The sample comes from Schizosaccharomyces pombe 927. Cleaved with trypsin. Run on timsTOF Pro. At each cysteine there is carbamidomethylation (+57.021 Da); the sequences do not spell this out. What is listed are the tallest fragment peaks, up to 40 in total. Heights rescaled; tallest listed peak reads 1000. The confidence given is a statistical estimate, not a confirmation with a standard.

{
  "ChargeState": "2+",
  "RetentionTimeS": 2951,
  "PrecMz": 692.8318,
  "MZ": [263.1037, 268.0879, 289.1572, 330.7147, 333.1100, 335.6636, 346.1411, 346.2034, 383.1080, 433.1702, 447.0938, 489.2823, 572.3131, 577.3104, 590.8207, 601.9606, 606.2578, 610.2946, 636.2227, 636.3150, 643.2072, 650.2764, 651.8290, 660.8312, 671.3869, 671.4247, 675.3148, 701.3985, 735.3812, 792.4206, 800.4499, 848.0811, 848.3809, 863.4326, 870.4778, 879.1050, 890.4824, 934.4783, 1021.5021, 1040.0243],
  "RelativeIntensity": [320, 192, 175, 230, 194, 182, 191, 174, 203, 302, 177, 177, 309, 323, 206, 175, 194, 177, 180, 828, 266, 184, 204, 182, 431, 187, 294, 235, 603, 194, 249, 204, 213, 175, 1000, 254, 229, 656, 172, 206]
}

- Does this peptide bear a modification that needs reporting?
  Yes, as follows: oxidation on M8.

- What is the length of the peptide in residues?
  Peptide length = 13 residues.

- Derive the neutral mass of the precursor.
  1383.649 Da [(m/z − 1.00728) × 2].

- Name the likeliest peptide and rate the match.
  FDTSAQVM[Oxidation]VTGGR
Confidence: 0.99
Close rivals: -

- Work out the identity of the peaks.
  289.1572 → y3
489.2823 → y5
636.3150 → y6
735.3812 → y7
863.4326 → y8
934.4783 → y9
1021.5021 → y10
263.1037 → b2
650.2764 → b6
572.3131 → y6-CH4SO
671.3869 → y7-CH4SO
870.4778 → y9-CH4SO
610.2946 → y12-H2O 2+
346.1411 → b3-H2O
433.1702 → b4-H2O
660.8312 → precursor-CH4SO 2+

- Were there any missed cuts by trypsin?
  It has none.